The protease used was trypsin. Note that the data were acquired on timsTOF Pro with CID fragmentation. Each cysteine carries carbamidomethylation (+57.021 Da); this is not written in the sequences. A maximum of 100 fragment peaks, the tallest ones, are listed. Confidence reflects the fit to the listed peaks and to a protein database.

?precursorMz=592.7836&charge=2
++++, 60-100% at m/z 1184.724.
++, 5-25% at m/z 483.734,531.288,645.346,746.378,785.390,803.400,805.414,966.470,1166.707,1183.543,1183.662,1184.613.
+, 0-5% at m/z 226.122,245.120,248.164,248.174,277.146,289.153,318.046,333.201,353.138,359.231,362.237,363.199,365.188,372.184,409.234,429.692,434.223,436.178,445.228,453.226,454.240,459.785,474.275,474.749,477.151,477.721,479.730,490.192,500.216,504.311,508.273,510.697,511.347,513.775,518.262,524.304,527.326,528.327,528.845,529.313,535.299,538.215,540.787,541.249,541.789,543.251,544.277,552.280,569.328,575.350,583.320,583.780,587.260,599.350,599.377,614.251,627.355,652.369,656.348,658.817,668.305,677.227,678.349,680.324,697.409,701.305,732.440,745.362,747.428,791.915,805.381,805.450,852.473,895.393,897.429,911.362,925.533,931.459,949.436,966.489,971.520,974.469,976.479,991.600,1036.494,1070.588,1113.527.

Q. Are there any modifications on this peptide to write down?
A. None.

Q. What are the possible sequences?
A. AFYGTNPADTK (prob. 99%)

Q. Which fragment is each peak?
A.
- y(2), 248.164
- y(3), 363.199
- y(4), 434.223
- y(5), 531.288
- y(7), 746.378
- y(8), 803.400
- y(9), 966.470
- y(9)++, 483.734
- y(10), 1113.527
- y(8)-H2O, 785.390
- y(9)-NH3, 949.436
- parent-H2O++, 583.780

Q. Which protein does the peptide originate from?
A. Allene oxide synthase, chloroplastic (CYP74A, Q96242), residues 224 to 234; number of other genes with the same peptide: 3.